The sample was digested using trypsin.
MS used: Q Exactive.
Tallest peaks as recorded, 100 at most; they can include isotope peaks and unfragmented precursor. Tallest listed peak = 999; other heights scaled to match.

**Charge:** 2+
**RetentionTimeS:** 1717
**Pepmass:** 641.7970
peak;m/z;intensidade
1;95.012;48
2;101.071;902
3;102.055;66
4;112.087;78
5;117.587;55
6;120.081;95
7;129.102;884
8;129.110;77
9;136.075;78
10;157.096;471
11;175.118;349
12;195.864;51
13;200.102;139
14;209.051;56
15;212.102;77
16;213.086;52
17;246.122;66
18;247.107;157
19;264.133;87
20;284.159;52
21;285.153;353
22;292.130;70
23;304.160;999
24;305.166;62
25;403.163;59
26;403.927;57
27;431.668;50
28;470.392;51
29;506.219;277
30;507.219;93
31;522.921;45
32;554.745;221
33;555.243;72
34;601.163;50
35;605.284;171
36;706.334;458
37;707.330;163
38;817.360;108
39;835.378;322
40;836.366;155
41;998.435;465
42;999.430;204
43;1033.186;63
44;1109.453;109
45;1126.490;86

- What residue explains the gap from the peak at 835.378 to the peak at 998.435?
  Measured gap 163.057 versus residue mass 163.063: a match to tyrosine (Y).

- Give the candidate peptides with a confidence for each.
  GVQYETVSDER [very high]

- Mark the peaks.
  101.07 = Imm-Q, 102.06 = Imm-E, 112.09 = Imm-R-NH3, 129.10 = a2, 136.08 = Imm-Y, 157.10 = b2, 175.12 = y1, 264.13 = internal QY-CO, 285.15 = b3, 292.13 = internal QY, 304.16 = y2, 305.17 = y2 iso1, 506.22 = y4, 507.22 = y4 iso1, 554.75 = y9-H2O++, 555.24 = y9-H2O++ iso1, 605.28 = y5, 706.33 = y6, 817.36 = y7-H2O, 835.38 = y7, 998.44 = y8, 999.43 = y8 iso1, 1109.45 = y9-NH3, 1126.49 = y9

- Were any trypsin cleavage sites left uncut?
  Zero missed sites.